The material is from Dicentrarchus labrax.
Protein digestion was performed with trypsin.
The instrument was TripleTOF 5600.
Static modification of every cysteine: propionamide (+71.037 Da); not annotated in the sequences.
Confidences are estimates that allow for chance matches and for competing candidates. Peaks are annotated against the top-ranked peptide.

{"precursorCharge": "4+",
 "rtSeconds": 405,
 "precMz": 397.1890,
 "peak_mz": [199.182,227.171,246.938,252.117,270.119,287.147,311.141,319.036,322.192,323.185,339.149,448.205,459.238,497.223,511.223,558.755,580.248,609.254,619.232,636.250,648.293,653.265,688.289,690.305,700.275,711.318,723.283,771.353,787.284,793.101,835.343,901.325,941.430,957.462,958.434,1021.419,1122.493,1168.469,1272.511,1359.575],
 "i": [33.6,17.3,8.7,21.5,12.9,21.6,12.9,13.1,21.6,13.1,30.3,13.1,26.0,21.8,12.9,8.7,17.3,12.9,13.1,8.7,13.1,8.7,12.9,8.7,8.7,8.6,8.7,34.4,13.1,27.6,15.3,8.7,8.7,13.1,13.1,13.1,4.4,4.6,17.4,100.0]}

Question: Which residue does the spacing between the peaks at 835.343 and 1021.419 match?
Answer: The gap equals 186.076 and corresponds to tryptophan (W), which has a residue mass of 186.079.

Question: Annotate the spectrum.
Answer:
322.192	y2 +FR
459.238	y3 +H
287.147	y4^2+ +N
835.343	y6 +M[Oxidation]D
1021.419	y7 +W
511.223	y7^2+
1272.511	y10 +GGH
1359.575	y11 +S
227.171	b2 +LL
199.182	a2

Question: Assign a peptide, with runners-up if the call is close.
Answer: LLSGGHWM[Oxidation]DNHFR, probability 0.99

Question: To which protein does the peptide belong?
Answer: Glucose-6-phosphate isomerase (A0A8C4II59), residues 296 to 308 (not unique: other genes encoding it, 8).

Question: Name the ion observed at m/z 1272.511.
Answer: Assignment for m/z 1272.511: y10, i.e. the last 10 residues (GGHWMDNHFR), charge 1+.

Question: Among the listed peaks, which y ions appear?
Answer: y2, y3, y4, y6, y7, y10 and y11.

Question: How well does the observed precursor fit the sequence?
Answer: Calc. m/z 397.1887, error +0.8 ppm.